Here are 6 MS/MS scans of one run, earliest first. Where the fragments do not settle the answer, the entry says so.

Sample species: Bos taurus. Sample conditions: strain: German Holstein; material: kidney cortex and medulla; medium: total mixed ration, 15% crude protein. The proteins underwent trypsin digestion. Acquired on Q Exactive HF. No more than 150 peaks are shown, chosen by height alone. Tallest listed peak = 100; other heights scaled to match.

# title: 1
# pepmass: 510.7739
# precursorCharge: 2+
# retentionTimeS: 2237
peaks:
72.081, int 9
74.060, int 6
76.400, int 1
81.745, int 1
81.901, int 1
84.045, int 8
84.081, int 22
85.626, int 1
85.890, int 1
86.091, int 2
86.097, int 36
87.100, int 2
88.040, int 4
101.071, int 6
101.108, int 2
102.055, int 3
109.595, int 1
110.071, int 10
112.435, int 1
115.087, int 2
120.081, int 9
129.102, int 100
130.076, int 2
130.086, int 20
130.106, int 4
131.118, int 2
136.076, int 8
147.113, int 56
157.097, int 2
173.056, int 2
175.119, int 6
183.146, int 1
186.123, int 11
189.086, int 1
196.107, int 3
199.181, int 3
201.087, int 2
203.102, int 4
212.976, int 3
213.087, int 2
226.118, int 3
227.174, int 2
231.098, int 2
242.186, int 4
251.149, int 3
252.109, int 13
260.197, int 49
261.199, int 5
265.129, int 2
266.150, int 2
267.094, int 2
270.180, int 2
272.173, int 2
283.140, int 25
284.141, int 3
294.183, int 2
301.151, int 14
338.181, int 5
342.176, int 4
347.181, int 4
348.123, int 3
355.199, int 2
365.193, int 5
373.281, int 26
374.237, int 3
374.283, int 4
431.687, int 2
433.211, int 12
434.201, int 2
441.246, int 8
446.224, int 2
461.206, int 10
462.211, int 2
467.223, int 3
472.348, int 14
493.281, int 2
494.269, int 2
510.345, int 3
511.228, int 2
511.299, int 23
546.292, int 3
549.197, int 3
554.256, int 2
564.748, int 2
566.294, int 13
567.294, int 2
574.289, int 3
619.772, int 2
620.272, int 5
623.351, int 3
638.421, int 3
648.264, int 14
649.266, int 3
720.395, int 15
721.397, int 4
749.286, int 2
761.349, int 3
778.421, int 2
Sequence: DGKPC[+47.9847]VIIK
Estimated confidence: high
Next best: none in contention
Calculated mass: 1019.5321 Da
Share of listed intensity explained: 67%
Cleavages seen: 6 of 8
Order taken from the database: D1-G2, P4-C5
What each peak is:
- immonium V, 72.081
- immonium K-17, 84.081
- immonium L/I, 86.097
- immonium L/I 13C, 87.100
- a(1), 88.040
- immonium K, 101.108
- y(1)-18, 129.102
- y(1)-17, 130.086
- y(1)-18 13C, 130.106
- y(1), 147.113
- b(2), 173.056
- int. GK, 186.123
- int. II-28, 199.181
- int. II, 227.174
- y(2)-18, 242.186
- y(2), 260.197
- y(2) 13C, 261.199
- b(3)-18, 283.140
- b(3)-18 13C, 284.141
- b(3), 301.151
- int. PC[+47.9847]V, 348.123
- y(3), 373.281
- y(3) 13C, 374.283
- int. PC[+47.9847]VI, 461.206
- int. PC[+47.9847]VI 13C, 462.211
- y(4), 472.348
- b(5), 549.197
- int. PC[+47.9847]VII, 574.289
- a(6), 620.272
- b(6), 648.264
- b(6) 13C, 649.266
- y(6), 720.395
- y(6) 13C, 721.397
- b(7), 761.349

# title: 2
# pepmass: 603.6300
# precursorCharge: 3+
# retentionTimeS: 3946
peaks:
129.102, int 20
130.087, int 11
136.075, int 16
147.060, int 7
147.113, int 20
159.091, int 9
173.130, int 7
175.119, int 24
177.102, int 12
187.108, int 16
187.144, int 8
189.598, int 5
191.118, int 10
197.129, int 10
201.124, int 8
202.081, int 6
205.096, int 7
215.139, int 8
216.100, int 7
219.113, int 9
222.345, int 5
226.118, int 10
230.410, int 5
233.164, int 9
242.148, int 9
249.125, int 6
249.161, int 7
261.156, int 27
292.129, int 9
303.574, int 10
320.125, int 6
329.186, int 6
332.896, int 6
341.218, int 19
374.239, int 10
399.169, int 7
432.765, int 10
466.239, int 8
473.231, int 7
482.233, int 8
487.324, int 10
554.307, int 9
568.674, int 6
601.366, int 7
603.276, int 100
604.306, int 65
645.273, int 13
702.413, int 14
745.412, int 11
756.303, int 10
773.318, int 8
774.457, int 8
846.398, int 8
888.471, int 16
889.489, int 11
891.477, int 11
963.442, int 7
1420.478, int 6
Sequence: QLC[+71.0371]DNAGFDATNILNK selected as M+1
Estimated confidence: very high
Next best: none in contention
Calculated mass: 1806.8570 Da
Share of listed intensity explained: 28%
Cleavages seen: 10 of 15
Order taken from the database: Q1-L2, C3-N5, A6-G7, D9-A10
What each peak is:
- y(1)-18, 129.102
- y(1)-17, 130.087
- y(1), 147.113
- b(2), 242.148
- y(2), 261.156
- int. GFD, 320.125
- int. NIL, 341.218
- y(3), 374.239
- b(3)-17, 399.169
- y(4), 487.324
- y(5), 601.366
- b(5), 645.273
- y(6), 702.413
- b(7)-17, 756.303
- b(7), 773.318
- y(8), 888.471

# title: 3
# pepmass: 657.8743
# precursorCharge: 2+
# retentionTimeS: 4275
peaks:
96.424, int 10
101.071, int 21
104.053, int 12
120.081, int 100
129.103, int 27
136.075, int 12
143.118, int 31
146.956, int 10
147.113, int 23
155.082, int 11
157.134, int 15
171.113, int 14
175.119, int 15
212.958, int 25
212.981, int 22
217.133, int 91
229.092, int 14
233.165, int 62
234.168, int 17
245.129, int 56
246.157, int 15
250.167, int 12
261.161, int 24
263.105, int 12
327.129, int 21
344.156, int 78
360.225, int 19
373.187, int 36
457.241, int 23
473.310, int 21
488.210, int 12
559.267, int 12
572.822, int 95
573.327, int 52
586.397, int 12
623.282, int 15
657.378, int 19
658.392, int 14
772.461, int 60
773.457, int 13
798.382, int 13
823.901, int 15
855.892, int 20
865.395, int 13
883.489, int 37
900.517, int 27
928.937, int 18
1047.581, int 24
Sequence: AVPFQN[+0.9840]AILNVK
Estimated confidence: high
Next best: none in contention
Calculated mass: 1313.7343 Da
Share of listed intensity explained: 46%
Cleavages seen: 8 of 11
Order taken from the database: A1-V2, N6-A7, N10-V11
What each peak is:
- immonium Q, 101.071
- immonium F, 120.081
- y(1)-18, 129.103
- a(2), 143.118
- y(1), 147.113
- b(2), 171.113
- y(3), 360.225
- int. PFQ, 373.187
- y(4), 473.310
- y(10)^2, 572.822
- y(10)^2 13C, 573.327
- y(5), 586.397
- y(7), 772.461
- y(7) 13C, 773.457
- y(8)-17, 883.489
- y(8), 900.517
- y(9), 1047.581

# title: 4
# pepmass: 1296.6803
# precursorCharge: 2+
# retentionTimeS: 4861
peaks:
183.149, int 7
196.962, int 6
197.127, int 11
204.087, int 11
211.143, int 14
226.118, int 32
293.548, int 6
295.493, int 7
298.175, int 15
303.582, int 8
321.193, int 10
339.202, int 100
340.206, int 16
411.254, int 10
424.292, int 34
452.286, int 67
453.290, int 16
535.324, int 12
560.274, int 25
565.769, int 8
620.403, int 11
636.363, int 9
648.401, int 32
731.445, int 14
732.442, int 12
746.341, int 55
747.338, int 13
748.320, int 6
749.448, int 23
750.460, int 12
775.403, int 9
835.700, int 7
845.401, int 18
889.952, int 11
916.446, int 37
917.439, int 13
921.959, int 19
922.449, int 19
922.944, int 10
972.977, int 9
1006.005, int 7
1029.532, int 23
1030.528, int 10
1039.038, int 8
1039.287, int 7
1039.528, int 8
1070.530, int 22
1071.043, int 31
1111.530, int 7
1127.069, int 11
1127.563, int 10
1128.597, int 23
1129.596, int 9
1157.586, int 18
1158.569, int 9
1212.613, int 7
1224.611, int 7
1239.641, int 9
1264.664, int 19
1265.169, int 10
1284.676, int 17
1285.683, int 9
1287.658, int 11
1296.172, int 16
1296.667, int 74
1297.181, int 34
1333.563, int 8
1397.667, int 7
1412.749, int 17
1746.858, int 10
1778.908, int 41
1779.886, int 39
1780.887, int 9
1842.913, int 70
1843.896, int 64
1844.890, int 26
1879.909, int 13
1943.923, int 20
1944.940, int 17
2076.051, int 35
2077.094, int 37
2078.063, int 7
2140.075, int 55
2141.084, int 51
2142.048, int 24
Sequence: LPQLPVTPGM[+15.9949]EGAGVVIAVGEGVNDR selected as M+1
Estimated confidence: moderate
Next best: LPQLPVTP[+15.9949]GMEGAGVVIAVGEGVNDR selected as M+1, very low
What each peak is, assuming the first:
- a(2), 183.149
- int. PV, 197.127
- b(2), 211.143
- int. PQ, 226.118
- int. PVT, 298.175
- b(3)-18, 321.193
- b(3), 339.202
- b(3) 13C, 340.206
- a(4), 424.292
- b(4), 452.286
- b(4) 13C, 453.290
- int. PQLPV, 535.324
- y(5), 560.274
- b(6), 648.401
- b(7)-18, 731.445
- b(7)-18 13C, 732.442
- y(7), 746.341
- y(7) 13C, 747.338
- b(7), 749.448
- y(8), 845.401
- y(19)-64^2, 889.952
- y(9), 916.446
- y(19)^2, 921.959
- y(10), 1029.532
- y(10) 13C, 1030.528
- y(22)^2, 1070.530
- y(23)^2, 1127.069
- y(23)^2 13C, 1127.563
- y(11), 1128.597
- y(11) 13C, 1129.596
- y(25)^2, 1239.641
- y(13), 1284.676
- y(13) 13C, 1285.683
- precursor-17^2, 1287.658
- precursor^2, 1296.172
- precursor^2 13C, 1296.667
- y(15), 1412.749
- y(19)-64, 1778.908
- y(19), 1842.913
- y(20), 1943.923
- y(20) 13C, 1944.940
- y(22), 2140.075
- y(22) 13C, 2141.084

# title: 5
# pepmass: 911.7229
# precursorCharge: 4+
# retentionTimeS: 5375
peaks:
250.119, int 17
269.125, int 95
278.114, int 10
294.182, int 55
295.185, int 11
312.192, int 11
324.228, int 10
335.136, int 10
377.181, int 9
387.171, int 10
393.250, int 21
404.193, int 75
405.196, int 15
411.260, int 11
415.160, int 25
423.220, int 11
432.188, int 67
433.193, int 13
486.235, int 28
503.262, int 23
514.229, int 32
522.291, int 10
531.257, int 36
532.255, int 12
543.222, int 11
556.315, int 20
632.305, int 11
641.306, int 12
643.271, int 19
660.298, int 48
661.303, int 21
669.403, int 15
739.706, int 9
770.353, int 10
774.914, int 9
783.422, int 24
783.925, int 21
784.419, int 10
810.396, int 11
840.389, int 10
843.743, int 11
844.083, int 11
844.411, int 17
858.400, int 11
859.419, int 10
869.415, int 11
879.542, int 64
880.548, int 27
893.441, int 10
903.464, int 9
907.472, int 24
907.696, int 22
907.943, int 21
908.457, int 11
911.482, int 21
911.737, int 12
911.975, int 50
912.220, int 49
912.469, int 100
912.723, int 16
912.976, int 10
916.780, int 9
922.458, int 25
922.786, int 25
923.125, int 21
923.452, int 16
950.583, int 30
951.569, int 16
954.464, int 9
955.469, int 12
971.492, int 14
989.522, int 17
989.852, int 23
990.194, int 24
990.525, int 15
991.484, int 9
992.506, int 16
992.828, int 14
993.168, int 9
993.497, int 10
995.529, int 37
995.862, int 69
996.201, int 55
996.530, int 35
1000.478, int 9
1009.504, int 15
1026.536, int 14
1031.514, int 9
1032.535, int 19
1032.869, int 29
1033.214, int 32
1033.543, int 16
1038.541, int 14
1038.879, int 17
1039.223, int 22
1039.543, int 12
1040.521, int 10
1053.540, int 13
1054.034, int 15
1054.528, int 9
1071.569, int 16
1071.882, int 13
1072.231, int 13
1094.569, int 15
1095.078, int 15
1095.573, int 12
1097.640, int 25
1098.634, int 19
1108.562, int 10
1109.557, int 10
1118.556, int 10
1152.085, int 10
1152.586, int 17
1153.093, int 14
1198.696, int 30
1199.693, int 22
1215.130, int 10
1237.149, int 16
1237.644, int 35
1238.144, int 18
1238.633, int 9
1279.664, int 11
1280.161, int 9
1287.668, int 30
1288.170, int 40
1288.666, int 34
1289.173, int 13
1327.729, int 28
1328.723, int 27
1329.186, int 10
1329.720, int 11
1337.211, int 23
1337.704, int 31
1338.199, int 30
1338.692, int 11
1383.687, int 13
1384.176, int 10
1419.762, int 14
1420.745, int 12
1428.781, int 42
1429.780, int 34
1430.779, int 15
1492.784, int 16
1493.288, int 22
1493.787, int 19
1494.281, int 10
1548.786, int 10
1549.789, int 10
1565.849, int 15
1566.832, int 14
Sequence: PGNYVEPTIVTGLDHDASIVHTETFAPILYVFK
Estimated confidence: very high
Next best: none in contention
Calculated mass: 3642.8610 Da
Share of listed intensity explained: 66%
Cleavages seen: 21 of 32
Order taken from the database: P1-N3, P7-T8, G12-L13, H15-V20, P27-I28, F32-K33
What each peak is:
- int. NY-28, 250.119
- b(3), 269.125
- int. NY, 278.114
- y(2), 294.182
- y(2) 13C, 295.185
- int. PTI, 312.192
- int. PIL, 324.228
- int. GNY, 335.136
- int. NYV, 377.181
- y(3), 393.250
- a(4), 404.193
- a(4) 13C, 405.196
- int. PTIV, 411.260
- b(4)-17, 415.160
- b(4), 432.188
- b(4) 13C, 433.193
- a(5), 503.262
- b(5)-17, 514.229
- b(5), 531.257
- y(4), 556.315
- a(6), 632.305
- b(6)-17, 643.271
- b(6), 660.298
- b(6) 13C, 661.303
- y(5), 669.403
- y(13)-17^2, 774.914
- y(13)^2, 783.422
- y(13)^2 13C, 783.925
- b(8)-18, 840.389
- b(8), 858.400
- y(7), 879.542
- y(7) 13C, 880.548
- precursor-17^4, 907.472
- b(26)^3, 922.458
- b(26)^3 13C, 922.786
- b(26)^3 13C2, 923.125
- b(26)^3 13C3, 923.452
- y(8), 950.583
- b(9)-17, 954.464
- b(9), 971.492
- b(28)^3, 992.506
- y(27)^3, 995.529
- y(27)^3 13C, 995.862
- y(27)^3 13C2, 996.201
- y(27)^3 13C3, 996.530
- b(20)-17^2, 1031.514
- y(28)^3, 1038.541
- y(28)^3 13C, 1038.879
- b(10)-17, 1053.540
- y(29)^3, 1071.569
- y(19)^2, 1094.569
- y(19)^2 13C, 1095.078
- y(19)^2 13C2, 1095.573
- y(9), 1097.640
- y(9) 13C, 1098.634
- b(21)^2, 1108.562
- y(20)^2, 1152.085
- y(20)^2 13C, 1152.586
- y(20)^2 13C2, 1153.093
- y(10), 1198.696
- y(10) 13C, 1199.693
- y(22)^2, 1237.149
- y(22)^2 13C, 1237.644
- y(22)^2 13C2, 1238.144
- y(23)^2, 1287.668
- y(23)^2 13C, 1288.170
- y(23)^2 13C2, 1288.666
- y(23)^2 13C3, 1289.173
- y(11), 1327.729
- y(11) 13C, 1328.723
- y(11) 13C2, 1329.720
- y(24)^2, 1337.211
- y(24)^2 13C, 1337.704
- y(24)^2 13C2, 1338.199
- y(24)^2 13C3, 1338.692
- y(12), 1428.781
- y(12) 13C, 1429.780
- y(12) 13C2, 1430.779
- y(27)^2, 1492.784
- y(27)^2 13C, 1493.288
- y(27)^2 13C2, 1493.787
- y(27)^2 13C3, 1494.281
- y(13)-17, 1548.786
- y(13)-17 13C, 1549.789
- y(13), 1565.849

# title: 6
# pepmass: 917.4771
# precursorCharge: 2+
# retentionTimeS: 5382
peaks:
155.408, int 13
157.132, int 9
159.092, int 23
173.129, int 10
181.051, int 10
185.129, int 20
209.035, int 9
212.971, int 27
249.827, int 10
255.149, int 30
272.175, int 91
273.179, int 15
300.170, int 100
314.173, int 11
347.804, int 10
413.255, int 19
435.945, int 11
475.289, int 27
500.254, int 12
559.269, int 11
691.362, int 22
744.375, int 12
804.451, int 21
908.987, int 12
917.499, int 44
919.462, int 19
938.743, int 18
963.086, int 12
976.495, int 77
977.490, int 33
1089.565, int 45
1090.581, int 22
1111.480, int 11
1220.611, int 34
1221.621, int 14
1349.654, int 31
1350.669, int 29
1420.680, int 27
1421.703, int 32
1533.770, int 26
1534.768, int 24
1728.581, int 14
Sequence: WLLAEMLGDLTDSQLK selected as M+1
Estimated confidence: very high
Next best: none in contention
Calculated mass: 1831.9390 Da
Share of listed intensity explained: 70%
Cleavages seen: 10 of 15
Order taken from the database: W1-L2, T11-D12, S13-K16
What each peak is:
- int. LA-28, 157.132
- immonium W, 159.092
- int. LA, 185.129
- a(2), 272.175
- a(2) 13C, 273.179
- b(2), 300.170
- int. LAE, 314.173
- b(3), 413.255
- y(4), 475.289
- y(6), 691.362
- b(6), 744.375
- y(7), 804.451
- y(8), 919.462
- y(9), 976.495
- y(9) 13C, 977.490
- y(10), 1089.565
- y(11), 1220.611
- y(11) 13C, 1221.621
- y(12), 1349.654
- y(12) 13C, 1350.669
- y(13), 1420.680
- y(14), 1533.770
- y(14) 13C, 1534.768